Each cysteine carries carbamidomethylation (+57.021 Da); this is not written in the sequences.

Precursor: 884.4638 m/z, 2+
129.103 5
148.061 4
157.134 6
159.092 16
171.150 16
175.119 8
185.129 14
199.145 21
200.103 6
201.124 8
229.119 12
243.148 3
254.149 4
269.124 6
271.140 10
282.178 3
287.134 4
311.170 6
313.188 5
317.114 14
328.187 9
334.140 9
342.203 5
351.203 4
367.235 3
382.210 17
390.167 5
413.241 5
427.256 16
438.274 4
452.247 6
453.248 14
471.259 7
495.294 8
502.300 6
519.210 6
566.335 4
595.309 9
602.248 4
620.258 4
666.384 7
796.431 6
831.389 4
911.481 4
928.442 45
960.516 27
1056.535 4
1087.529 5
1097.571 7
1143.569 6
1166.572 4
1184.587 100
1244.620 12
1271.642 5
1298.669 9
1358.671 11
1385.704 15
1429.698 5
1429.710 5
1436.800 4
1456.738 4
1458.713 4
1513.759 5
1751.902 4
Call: IAAGASLPYEETLTGFK
Confidence in the match: high, 99%
Modified residues: none
Theoretical neutral mass: 1766.9091 Da
Precursor mass error: +2.3 ppm
Share of listed intensity explained: 37%
Bonds covered: 8 of 16
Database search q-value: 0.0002
Neutral mass: 1766.913 Da
Stretches of unproven order: I1-A2, A3-G4, A5-S6, Y9-E11, T12-L13, G15-K17
Annotated peaks: [(129.103, "y1-H2O"), (157.134, "a2"), (185.129, "b2"), (200.103, "internal AAG"), (271.140, "internal AAGA"), (287.134, "internal AGAS"), (313.188, "b4"), (351.203, "y3"), (390.167, "internal PYE"), (452.247, "y4"), (453.248, "b6-H2O"), (471.259, "b6"), (519.210, "internal PYEE"), (566.335, "b7-H2O"), (620.258, "internal PYEET"), (666.384, "y6"), (1087.529, "y9"), (1166.572, "y10-H2O"), (1184.587, "y10"), (1298.669, "b13-H2O"), (1456.738, "b15-H2O")]

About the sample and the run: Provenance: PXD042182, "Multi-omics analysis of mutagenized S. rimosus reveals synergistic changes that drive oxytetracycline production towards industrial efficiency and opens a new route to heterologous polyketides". Sample species: Streptomyces rimosus subsp. rimosus. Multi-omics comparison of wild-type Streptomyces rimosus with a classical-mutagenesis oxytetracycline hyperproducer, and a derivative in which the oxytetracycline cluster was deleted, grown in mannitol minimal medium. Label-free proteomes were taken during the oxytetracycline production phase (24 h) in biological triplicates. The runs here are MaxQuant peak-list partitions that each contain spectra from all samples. Sample details: material: cells. Digestion was done with trypsin. Data acquired on Q Exactive HF. Where isotope peaks gave a fragment's charge, it was converted to its singly charged m/z.